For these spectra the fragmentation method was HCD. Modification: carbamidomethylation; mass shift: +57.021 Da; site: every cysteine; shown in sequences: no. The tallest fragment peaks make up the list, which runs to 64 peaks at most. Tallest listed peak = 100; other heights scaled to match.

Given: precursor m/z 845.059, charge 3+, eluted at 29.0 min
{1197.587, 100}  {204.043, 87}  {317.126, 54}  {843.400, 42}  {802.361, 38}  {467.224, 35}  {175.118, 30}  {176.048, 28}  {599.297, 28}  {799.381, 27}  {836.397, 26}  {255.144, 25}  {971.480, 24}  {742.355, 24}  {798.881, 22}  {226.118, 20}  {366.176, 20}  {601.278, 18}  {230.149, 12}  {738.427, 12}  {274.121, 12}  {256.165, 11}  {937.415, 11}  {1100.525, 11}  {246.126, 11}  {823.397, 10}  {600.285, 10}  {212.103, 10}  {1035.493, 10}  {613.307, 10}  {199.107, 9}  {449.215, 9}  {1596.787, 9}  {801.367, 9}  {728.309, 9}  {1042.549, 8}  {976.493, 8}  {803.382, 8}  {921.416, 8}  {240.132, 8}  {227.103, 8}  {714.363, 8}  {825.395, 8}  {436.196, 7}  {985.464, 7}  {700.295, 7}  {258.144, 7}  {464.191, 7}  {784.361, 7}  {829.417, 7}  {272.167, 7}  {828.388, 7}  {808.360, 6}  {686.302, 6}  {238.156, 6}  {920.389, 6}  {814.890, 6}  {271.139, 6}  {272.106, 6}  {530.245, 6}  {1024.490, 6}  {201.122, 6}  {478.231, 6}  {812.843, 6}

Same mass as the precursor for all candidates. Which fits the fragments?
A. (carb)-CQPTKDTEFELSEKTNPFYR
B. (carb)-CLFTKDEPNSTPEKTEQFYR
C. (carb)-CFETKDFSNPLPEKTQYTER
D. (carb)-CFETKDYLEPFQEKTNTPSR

B: (carb)-CLFTKDEPNSTPEKTEQFYR. b and y ions that find a matching peak: 2 for A, 16 for B, 2 for C and 2 for D.

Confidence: 0.99
Ions assigned:
- 175.12: y_1+
- 176.05: a_1+
- 199.11: int. TP
- 204.04: b_1+
- 212.10: int. PN
- 227.10: int. EP
- 230.15: int. TK
- 240.13: int. EK-H2O
- 258.14: int. EK
- 317.13: b_2+
- 436.20: a_3+
- 464.19: b_3+
- 599.30: y_9++
- 613.31: y_4+
- 742.36: y_5+
- 798.88: y_13++
- 799.38: y_13++ isotope
- 808.36: b_6+
- 825.40: y_6-H2O+
- 843.40: y_6+
- 920.39: b_7-NH3+
- 937.42: b_7+
- 971.48: y_7+
- 1035.49: y_17++
- 1100.53: y_8+
- 1197.59: y_9+
- 1596.79: y_13+